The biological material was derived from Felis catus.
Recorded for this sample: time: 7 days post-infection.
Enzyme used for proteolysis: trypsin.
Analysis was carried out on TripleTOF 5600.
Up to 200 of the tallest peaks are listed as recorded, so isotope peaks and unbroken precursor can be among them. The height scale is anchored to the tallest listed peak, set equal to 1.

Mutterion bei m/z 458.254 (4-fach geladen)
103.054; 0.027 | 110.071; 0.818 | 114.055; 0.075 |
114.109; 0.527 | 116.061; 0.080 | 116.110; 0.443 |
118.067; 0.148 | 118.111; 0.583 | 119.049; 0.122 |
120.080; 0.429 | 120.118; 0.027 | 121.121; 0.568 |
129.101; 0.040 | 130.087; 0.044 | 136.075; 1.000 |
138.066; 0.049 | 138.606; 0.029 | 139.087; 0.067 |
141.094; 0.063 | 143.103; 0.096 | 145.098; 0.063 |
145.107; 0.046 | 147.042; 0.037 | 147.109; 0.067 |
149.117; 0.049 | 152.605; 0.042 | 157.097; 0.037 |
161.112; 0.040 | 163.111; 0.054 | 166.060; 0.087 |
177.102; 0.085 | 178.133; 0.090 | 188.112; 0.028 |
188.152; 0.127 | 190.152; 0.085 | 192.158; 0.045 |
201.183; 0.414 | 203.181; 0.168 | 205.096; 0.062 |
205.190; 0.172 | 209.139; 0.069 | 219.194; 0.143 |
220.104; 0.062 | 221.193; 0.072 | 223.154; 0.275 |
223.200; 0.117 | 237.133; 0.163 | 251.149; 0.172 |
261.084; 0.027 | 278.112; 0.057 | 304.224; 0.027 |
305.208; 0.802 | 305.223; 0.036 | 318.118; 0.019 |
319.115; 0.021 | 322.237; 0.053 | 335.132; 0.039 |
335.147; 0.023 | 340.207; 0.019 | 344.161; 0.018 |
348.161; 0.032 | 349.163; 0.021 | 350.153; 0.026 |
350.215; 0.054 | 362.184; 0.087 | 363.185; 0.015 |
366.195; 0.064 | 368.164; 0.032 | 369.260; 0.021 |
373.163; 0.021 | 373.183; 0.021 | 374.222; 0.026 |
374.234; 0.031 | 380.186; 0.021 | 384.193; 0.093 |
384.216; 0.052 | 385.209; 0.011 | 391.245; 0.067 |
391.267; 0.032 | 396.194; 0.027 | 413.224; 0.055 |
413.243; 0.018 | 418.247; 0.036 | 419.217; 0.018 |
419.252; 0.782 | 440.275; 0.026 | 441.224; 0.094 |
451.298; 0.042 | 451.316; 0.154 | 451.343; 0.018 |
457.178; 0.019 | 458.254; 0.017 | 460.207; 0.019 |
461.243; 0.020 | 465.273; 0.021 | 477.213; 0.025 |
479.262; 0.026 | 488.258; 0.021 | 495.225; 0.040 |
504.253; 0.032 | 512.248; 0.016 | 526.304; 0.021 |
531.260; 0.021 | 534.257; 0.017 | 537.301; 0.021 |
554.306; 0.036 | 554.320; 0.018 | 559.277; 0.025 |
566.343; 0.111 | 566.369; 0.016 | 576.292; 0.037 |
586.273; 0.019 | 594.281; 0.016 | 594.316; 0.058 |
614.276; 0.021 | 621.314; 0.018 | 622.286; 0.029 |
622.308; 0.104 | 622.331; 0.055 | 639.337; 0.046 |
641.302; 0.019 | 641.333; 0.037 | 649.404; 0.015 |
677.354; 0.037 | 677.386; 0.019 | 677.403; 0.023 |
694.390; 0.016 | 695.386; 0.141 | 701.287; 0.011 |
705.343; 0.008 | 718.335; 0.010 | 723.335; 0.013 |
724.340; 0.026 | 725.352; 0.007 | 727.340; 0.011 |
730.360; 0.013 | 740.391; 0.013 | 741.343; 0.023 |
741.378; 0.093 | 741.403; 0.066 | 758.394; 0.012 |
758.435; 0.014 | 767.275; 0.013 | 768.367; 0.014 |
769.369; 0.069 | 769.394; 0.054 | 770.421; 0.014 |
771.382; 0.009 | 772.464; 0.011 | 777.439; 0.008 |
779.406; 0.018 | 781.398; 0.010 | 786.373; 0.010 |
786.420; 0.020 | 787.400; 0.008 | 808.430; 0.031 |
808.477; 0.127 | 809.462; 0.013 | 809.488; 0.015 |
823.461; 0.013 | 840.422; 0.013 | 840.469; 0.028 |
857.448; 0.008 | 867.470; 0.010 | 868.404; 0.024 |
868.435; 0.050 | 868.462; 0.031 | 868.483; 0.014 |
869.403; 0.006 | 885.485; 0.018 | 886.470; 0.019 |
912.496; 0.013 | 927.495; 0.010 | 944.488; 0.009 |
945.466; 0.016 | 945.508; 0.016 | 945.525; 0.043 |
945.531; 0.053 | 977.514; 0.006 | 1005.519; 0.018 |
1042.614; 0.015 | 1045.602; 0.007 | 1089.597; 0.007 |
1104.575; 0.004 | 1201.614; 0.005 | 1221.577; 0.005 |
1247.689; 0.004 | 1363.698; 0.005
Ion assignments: 451.316 is y1 +K[+304.2054] | 566.343 is y2 +D | 695.386 is y3 +E | 808.477 is y4 +I | 945.531 is y5 +H | 419.252 is b1 +[+304.2054]-N | 639.337 is b3 +YG | 885.485 is b5 +FV | 622.308 is b3-NH3 | 769.369 is b4-NH3 | 867.470 is b5-H2O | 868.435 is b5-NH3 | 1005.519 is b6-NH3 | 554.320 is a2 | 458.254 is p^4+ | 350.215 is int(VHI) | 441.224 is int(GFVH) | 479.262 is int(VHIE) | 110.071 is immonium H | 136.075 is immonium Y | 114.109 is reporter ion | 116.110 is reporter ion | 118.111 is reporter ion | 120.118 is reporter ion | 121.121 is reporter ion
Plausible peptides: {"[+304.2054]-NYGFVHIEDK[+304.2054]": "very high"}
Molecular formula: C70[13C]14H128N20[15N]2O23; Monoisotopic mass: 1828.9933 Da; Matched intensity: 43%; Cleavages seen: 7 of 9; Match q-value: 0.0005; Neutral mass: 1828.987 Da